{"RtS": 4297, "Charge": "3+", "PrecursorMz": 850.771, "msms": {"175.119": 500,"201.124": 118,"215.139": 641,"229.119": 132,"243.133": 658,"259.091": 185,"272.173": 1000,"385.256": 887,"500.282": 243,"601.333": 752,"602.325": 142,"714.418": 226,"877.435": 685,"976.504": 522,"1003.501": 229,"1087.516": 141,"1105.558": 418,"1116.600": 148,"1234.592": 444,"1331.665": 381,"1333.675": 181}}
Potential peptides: {"IEFEKLDQITVEEVM(diox)LTDIPR": "high"}
Modifications: dioxidation on M15
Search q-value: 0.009
Source protein: Cyclic di-AMP receptor B (darB, O31698)
Species: Bacillus subtilis
Precursor neutral mass: 2549.291 Da
Residues the ladder does not order: I1-E2, F3-Q8
Interpreted peaks:
- 272.173: y2
- 385.256: y3
- 601.333: y5
- 877.435: y7
- 243.133: b2
- 215.139: a2
- 976.504: y8
- 175.119: y1
- 1234.592: y10
- 1105.558: y9
- 500.282: y4
- 1003.501: b8
- 714.418: y6
- 259.091: internal EE
- 1333.675: y11
- 1116.600: b9
- 229.119: internal LD
- 201.124: internal TV

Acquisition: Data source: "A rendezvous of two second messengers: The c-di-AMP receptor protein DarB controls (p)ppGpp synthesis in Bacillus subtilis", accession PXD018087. Material from Bacillus subtilis subsp. subtilis str. 168 was analysed. Conditions of this sample: strain: 168; material: affinity pull-down eluate; extract: SDS-PAGE gel band, in-gel trypsin digest. Cleavage enzyme: trypsin. Which fragmentation method? HCD.